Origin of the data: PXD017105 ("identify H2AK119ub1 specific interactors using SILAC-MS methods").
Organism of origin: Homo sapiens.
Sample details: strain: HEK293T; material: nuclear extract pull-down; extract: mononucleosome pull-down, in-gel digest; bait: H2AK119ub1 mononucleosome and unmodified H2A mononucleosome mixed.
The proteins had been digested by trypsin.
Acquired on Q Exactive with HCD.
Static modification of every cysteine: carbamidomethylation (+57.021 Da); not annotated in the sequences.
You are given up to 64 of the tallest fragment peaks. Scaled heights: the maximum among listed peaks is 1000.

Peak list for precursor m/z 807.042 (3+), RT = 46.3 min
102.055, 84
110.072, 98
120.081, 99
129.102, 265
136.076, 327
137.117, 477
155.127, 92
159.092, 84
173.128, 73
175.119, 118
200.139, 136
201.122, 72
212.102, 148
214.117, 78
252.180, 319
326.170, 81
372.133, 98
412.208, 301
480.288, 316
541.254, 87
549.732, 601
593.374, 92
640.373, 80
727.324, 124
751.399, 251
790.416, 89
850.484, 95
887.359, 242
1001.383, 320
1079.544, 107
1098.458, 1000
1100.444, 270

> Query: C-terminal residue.
K (lysine).

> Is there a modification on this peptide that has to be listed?
Yes, the peptide has a heavy SILAC label on K2 and a heavy SILAC label on K20.

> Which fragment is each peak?
y1+ +K[+8.0142]: 155.13
y2+ +P: 252.18
y3+ +C: 412.21
y4+ +E: 541.25
y5+ +W: 727.32
y6+ +C: 887.36
y8+ +PN: 1098.46
y8++: 549.73
b7+: 751.40
b8+ +V: 850.48
b10+ +ND: 1079.54
y1-H2O+: 137.12
int(PN): 212.10
int(VN): 214.12
int(PNC): 372.13
immonium E: 102.06
immonium W: 159.09

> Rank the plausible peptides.
1. IK[+8.0142]ESEGVVNDELPNCWECPK[+8.0142] (0.99)